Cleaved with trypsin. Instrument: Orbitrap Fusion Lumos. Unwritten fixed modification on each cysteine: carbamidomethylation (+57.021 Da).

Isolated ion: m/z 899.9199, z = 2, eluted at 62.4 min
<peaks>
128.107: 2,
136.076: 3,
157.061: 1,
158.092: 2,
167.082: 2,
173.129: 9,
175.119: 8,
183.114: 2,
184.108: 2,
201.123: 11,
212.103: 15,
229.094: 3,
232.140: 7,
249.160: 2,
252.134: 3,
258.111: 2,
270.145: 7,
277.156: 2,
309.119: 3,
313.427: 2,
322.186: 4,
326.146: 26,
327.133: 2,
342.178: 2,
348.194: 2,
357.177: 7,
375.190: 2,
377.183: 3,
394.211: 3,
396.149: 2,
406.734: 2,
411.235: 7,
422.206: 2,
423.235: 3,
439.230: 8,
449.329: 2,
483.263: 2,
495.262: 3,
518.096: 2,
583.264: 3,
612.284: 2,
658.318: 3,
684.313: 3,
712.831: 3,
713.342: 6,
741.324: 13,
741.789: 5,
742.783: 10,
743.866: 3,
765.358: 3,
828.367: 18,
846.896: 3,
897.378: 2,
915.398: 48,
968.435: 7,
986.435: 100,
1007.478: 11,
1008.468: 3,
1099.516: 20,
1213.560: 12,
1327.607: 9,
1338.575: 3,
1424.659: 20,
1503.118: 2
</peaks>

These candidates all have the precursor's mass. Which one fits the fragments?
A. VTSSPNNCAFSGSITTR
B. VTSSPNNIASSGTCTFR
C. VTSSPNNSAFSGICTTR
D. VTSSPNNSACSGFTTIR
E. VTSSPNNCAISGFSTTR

B: VTSSPNNIASSGTCTFR. Matched b and y ions stand at 8 for A, 15 for B, 8 for C, 8 for D and 8 for E.

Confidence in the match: very high
Matched peaks: 158.092 is y1-NH3, 173.129 is a2, 175.119 is y1, 183.114 is b2-H2O, 184.108 is internal-PN-CO, 201.123 is b2, 212.103 is internal-PN, 229.094 is internal-NN, 270.145 is b3-H2O, 322.186 is y2, 326.146 is internal-PNN, 342.178 is internal-NNI, 357.177 is b4-H2O, 375.190 is b4, 423.235 is y3, 439.230 is internal-PNNI, 583.264 is y4, 684.313 is y5, 712.831 is y13++, 828.367 is y7, 897.378 is y8-H2O, 915.398 is y8, 968.435 is y9-H2O, 986.435 is y9, 1099.516 is y10, 1213.560 is y11, 1327.607 is y12, 1424.659 is y13